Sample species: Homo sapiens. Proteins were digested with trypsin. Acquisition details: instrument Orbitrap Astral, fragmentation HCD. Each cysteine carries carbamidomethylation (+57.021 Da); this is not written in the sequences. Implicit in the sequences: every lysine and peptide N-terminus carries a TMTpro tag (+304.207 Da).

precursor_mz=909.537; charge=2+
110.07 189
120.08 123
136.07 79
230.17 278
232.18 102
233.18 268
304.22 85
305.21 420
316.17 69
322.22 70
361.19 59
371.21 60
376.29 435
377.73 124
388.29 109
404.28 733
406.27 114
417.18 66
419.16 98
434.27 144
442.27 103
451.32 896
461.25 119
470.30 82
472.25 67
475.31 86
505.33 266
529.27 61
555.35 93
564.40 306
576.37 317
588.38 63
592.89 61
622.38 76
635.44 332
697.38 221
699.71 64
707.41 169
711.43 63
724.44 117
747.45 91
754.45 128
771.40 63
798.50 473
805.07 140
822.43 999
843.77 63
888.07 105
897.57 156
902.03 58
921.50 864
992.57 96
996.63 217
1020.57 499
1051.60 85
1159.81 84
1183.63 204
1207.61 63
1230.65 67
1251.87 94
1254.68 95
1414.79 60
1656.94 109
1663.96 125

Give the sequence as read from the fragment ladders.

The neutral mass is 1817.059 Da for the 2+ precursor at m/z 909.537.

Starting from water plus a proton (19.018), the y series reads from the C-terminus:
y1 451.32: +432.30 = K(+304.21)
y2 564.40: +113.08 = L/I
y3 635.44: +71.04 = A
y4 798.50: +163.06 = Y
y5 897.57: +99.07 = V
y6 996.63: +99.06 = V
y 1414.79: +418.16 = a gap (residues unknown)
From: last y ion; to: whole peptide (MH+); difference: 403.28 = V with the terminal +304.21

b series, read from the N-terminus, starting from a proton (1.007):
b1 404.28: +403.27 = V with the terminal +304.21
b2 505.33: +101.05 = T
b3 576.37: +71.04 = A
b4 707.41: +131.04 = M
b5 822.43: +115.02 = D
b6 921.50: +99.07 = V
b7 1020.57: +99.07 = V
b8 1183.63: +163.06 = Y
b9 1254.68: +71.05 = A
Whole peptide (MH+, less water) minus the last b ion: 545.38 = tentatively K(+304.21) + L/I, order unknown

Record: peptide VTAMDVVYALK, matched; mass 1817.062 Da, calculated. These steps cannot tell L from I.

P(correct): 0.99
Explained peaks:
immonium Y 136.07
intact tag 305.21
a1 376.29
b1 404.28
AMDV internal 417.18
TAMD internal 419.16
y1 451.32
b2 505.33
y2 564.40
b3 576.37
y3 635.44
b4 707.41
y4 798.50
b5 822.43
y5 897.57
b6 921.50
a7 992.57
y6 996.63
b7 1020.57
b8 1183.63
b9 1254.68
y10 1414.79